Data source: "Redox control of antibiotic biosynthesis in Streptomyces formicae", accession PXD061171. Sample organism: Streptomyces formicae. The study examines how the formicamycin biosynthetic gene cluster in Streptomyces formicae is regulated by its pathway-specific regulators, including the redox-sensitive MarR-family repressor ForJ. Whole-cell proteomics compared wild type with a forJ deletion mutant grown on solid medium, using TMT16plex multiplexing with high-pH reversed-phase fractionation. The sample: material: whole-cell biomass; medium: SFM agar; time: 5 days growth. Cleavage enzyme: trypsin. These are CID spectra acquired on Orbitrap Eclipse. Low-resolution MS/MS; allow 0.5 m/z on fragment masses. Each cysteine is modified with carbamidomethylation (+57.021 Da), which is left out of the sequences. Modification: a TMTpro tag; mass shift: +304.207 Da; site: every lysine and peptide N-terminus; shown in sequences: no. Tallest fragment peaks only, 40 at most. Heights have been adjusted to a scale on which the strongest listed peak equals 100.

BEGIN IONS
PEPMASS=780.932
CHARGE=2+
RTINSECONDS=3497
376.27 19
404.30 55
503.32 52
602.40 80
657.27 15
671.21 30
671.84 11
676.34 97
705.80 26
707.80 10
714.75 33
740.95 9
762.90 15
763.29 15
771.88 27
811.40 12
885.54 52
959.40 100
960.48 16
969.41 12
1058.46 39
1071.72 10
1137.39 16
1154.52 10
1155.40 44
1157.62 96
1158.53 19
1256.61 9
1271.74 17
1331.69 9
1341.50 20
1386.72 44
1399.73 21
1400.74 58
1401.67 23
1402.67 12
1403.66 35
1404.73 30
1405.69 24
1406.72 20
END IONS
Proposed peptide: VVVPADSVAEDR
Probability: 0.99
PTMs: only the fixed ones; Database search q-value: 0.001; Observed mass: 1559.849 Da; Order not shown by the fragments: P4-D6, S7-V8, A9-E10
Peak assignments: 959.40: y9 | 676.34: y6 | 1157.62: y11 | 602.40: b3 | 404.30: b1 | 503.32: b2 | 885.54: b6 | 1386.72: b11 | 1058.46: y10 | 771.88: parent-18(2+) | 376.27: a1 | 1158.53: y11 iso1 | 1271.74: b10 | 960.48: y9 iso1 | 1071.72: b8